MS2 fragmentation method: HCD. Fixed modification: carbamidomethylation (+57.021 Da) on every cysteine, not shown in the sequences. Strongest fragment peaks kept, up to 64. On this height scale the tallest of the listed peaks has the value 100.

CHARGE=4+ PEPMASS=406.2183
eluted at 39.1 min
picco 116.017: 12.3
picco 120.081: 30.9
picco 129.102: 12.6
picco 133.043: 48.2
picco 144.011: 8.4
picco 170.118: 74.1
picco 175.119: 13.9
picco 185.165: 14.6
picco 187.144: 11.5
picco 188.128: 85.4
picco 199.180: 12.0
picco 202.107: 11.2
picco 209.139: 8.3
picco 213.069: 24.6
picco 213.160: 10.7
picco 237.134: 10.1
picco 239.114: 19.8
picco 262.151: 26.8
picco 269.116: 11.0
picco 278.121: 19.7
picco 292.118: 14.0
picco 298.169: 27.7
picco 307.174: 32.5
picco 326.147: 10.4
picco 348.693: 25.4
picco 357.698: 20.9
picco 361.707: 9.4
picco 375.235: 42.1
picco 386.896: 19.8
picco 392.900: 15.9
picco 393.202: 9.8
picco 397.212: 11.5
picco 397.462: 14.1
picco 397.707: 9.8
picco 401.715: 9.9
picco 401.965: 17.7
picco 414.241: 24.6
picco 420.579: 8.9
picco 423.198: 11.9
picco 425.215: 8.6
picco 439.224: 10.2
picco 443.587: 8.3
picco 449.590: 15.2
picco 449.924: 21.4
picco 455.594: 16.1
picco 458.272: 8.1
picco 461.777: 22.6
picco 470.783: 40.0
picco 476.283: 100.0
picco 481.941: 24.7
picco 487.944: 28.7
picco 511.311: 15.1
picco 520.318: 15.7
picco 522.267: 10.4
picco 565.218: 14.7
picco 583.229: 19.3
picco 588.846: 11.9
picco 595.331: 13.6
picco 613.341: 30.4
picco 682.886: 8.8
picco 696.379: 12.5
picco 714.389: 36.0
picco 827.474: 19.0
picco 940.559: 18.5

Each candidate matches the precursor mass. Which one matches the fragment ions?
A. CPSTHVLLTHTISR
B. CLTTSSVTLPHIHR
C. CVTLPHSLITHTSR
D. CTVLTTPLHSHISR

The peptide is CPSTHVLLTHTISR (A). Count of matched b and y ions: 20 for A, 2 for B, 7 for C and 4 for D.

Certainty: confident
Fragment matches:
a1	133.043
y1	175.119
int(VL-CO)	185.165
int(HV-CO)	209.139
int(VL)	213.160
int(HV)	237.134
int(TH)	239.114
y2	262.151
b5^2	292.118
y5-H2O^2	298.169
y5^2	307.174
int(STH)	326.147
y6-H2O^2	348.693
y6^2	357.698
y3	375.235
y10^3	392.900
p-H2O^4	401.715
p-NH3^4	401.965
y7^2	414.241
int(PSTH)	423.198
int(STHV)	425.215
y12^3	455.594
y4-H2O	458.272
y8-H2O^2	461.777
y8^2	470.783
y4	476.283
y13^3	487.944
y9-H2O^2	511.311
y9^2	520.318
int(PSTHV)	522.267
b5-H2O	565.218
b5	583.229
y10^2	588.846
y5-H2O	595.331
y5	613.341
y12^2	682.886
y6-H2O	696.379
y6	714.389
y7	827.474
y8	940.559